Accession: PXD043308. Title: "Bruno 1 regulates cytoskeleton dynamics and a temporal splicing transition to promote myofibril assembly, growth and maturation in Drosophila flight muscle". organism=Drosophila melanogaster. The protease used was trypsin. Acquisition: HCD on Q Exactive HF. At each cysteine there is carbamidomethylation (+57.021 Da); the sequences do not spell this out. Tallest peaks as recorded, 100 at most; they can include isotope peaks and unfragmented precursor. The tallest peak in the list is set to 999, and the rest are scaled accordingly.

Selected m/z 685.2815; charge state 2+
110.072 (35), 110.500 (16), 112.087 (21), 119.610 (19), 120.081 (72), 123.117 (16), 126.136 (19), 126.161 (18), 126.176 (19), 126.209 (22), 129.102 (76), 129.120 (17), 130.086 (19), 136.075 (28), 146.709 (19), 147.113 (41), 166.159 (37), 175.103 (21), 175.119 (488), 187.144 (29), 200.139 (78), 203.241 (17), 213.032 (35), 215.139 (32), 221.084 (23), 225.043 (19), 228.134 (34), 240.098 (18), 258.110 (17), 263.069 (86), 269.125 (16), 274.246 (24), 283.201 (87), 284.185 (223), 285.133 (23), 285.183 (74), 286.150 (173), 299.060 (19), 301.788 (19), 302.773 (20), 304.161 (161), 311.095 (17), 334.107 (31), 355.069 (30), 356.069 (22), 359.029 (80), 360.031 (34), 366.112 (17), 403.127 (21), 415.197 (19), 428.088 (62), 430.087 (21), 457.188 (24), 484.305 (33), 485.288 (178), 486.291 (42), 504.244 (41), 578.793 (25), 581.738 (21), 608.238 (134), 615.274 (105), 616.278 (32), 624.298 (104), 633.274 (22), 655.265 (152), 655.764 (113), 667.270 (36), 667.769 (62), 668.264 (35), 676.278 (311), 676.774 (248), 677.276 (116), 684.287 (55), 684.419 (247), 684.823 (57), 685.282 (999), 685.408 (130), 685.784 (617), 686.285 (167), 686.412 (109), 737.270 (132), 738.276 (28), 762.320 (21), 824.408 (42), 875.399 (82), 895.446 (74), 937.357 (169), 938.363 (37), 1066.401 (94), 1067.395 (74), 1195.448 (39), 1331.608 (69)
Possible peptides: {"AQQELEEAEER with a calcium ion in place of two protons (+37.947 Da) (unlocalised)": "very likely"}
Interpreted peaks: 112.087 [Imm-R-NH3], 175.119 [y1], 286.150 [y2-H2O], 304.161 [y2], 415.197 [y3-H2O], 504.244 [y4], 608.238 [b5], 615.274 [y5-H2O], 616.278 [y5-H2O iso1], 633.274 [y5], 676.278 [precursor-H2O 2+], 676.774 [precursor-H2O 2+ iso1], 677.276 [precursor-H2O 2+ iso2], 685.282 [precursor 2+], 685.784 [precursor 2+ iso1], 686.285 [precursor 2+ iso2], 737.270 [b6], 738.276 [b6 iso1], 762.320 [y6], 875.399 [y7], 937.357 [b8], 938.363 [b8 iso1], 1066.401 [b9], 1195.448 [b10]